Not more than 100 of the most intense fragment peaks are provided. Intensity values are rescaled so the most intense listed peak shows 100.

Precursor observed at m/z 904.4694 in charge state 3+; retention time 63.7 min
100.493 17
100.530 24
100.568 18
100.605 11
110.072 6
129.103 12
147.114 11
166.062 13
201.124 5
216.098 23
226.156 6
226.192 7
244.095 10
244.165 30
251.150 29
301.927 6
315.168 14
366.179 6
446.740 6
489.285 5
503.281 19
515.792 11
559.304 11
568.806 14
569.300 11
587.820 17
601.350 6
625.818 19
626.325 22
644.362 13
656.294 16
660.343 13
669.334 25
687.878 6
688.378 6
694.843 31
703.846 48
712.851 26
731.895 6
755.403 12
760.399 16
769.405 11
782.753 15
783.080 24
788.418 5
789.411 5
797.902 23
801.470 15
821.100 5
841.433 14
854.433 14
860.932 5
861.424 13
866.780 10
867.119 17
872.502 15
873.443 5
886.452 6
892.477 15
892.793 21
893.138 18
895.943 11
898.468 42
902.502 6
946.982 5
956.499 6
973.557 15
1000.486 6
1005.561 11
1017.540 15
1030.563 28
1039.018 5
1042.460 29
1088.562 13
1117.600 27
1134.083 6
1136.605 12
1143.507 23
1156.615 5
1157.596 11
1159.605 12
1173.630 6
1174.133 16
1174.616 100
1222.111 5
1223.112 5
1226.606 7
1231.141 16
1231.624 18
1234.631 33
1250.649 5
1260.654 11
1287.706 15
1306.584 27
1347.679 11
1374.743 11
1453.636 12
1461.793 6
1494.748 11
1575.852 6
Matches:
1. IHDLREQLMNSSLGSGTASLRSNPK (99%)
Elemental formula: C112H191N37O39S
Calculated mass: 2710.3821 Da
Explained intensity: 64%
Bonds covered: 20 of 24
Protein: Disks large homolog 4 (Dlg4, Q62108)
Precursor neutral mass: 2710.386 Da
Stretches of unproven order: L4-R5, E6-Q7, S19-L20, S22-N23
Marked peaks: [(147.114, "y1"), (244.165, "y2"), (601.350, "y5"), (801.470, "y7"), (872.502, "y8"), (973.557, "y9"), (1030.563, "y10"), (515.792, "y10^2"), (1117.600, "y11"), (559.304, "y11^2"), (1174.616, "y12"), (587.820, "y12^2"), (1287.706, "y13"), (644.362, "y13^2"), (1374.743, "y14"), (687.878, "y14^2"), (1461.793, "y15"), (1575.852, "y16"), (788.418, "y16^2"), (1039.018, "y20^2"), (1173.630, "y22^2"), (782.753, "y22^3"), (1231.141, "y23^2"), (821.100, "y23^3"), (866.780, "y24^3"), (251.150, "b2"), (366.179, "b3"), (892.477, "b7"), (446.740, "b7^2"), (1005.561, "b8"), (503.281, "b8^2"), (1136.605, "b9"), (568.806, "b9^2"), (1250.649, "b10"), (625.818, "b10^2"), (669.334, "b11^2"), (712.851, "b12^2"), (769.405, "b13^2"), (797.902, "b14^2"), (841.433, "b15^2"), (1134.083, "b21^2"), (1234.631, "b23^2"), (129.103, "y1-18"), (226.156, "y2-18"), (956.499, "y9-17"), (1156.615, "y12-18"), (1157.596, "y12-17"), (1222.111, "y23-18^2"), (660.343, "b11-18^2"), (703.846, "b12-18^2"), (760.399, "b13-18^2"), (789.411, "b14-17^2"), (860.932, "b16-18^2"), (861.424, "b16-17^2"), (946.982, "b18-18^2"), (898.468, "p-18^3"), (201.124, "internal-SL"), (315.168, "internal-LGSG"), (110.072, "immonium H"), (626.325, "b10^2 iso1"), (688.378, "y14^2 iso1"), (867.119, "y24^3 iso1")]

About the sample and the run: In terms of species, the sample is from Mus musculus. Label-free total protein approach proteomics comparing young (1 month) and aged (22 month) mouse brains. Hippocampus, frontal cortex and cerebellum from five animals per age group were analysed to assess age-related changes in energy metabolism and neurotransmission proteins. Sample details: strain: C57BL/10J; extract: SDS lysate, MED FASP LysC and trypsin digest. The enzyme used for digestion was trypsin. MS2 spectra: HCD, acquired on Q Exactive HF.